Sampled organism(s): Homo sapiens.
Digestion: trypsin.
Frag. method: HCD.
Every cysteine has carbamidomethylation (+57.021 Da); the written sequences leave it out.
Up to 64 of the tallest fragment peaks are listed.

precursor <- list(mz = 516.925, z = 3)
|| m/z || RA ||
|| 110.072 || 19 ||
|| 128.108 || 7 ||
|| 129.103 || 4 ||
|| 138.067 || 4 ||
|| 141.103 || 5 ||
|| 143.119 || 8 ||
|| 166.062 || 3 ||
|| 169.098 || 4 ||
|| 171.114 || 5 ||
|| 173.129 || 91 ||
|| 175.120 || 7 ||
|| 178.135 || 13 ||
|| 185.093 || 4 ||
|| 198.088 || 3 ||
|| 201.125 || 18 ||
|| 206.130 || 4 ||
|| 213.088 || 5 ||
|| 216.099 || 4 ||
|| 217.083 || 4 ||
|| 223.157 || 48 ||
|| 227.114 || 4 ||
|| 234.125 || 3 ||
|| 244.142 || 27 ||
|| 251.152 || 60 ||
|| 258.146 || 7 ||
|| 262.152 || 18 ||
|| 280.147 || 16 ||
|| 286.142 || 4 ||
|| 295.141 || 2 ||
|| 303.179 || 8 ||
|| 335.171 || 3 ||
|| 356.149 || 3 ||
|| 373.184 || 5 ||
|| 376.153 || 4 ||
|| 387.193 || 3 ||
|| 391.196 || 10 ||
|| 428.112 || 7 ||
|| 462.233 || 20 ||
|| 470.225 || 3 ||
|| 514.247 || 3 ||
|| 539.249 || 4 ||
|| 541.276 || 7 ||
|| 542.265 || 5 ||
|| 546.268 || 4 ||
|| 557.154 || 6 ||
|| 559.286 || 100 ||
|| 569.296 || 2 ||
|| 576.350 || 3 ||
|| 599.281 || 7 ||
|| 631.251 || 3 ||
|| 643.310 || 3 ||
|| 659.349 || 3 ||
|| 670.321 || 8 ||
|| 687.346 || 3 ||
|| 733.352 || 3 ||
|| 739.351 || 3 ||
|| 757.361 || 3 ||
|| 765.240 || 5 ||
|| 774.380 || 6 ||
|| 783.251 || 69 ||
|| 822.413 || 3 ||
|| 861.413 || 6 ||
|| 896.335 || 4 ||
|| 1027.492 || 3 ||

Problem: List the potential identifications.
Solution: SIGLDTTSSQPAESR, confident, 99%

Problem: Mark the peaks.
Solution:
m/z 141.103: internal-PA-CO
m/z 143.119: internal-IG-CO
m/z 169.098: internal-PA
m/z 171.114: internal-IG
m/z 173.129: a2
m/z 175.120: y1
m/z 198.088: internal-SQ-H2O
m/z 201.125: b2
m/z 216.099: internal-SQ
m/z 217.083: internal-DT
m/z 244.142: y2-H2O
m/z 258.146: b3
m/z 262.152: y2
m/z 280.147: y5^2+
m/z 286.142: internal-GLD
m/z 335.171: y6-H2O^2+
m/z 373.184: y3-H2O
m/z 391.196: y3
m/z 462.233: y4
m/z 541.276: y5-H2O
m/z 542.265: y5-NH3
m/z 559.286: y5
m/z 569.296: b6-H2O
m/z 670.321: y6-NH3
m/z 687.346: y6
m/z 774.380: y7
m/z 861.413: y8

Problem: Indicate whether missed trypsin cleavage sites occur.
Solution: Count: 0.

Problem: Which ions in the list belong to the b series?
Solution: b2 and b3.

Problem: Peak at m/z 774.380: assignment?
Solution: m/z 774.380 corresponds to y7, i.e. the last 7 residues (SQPAESR), charge 1+.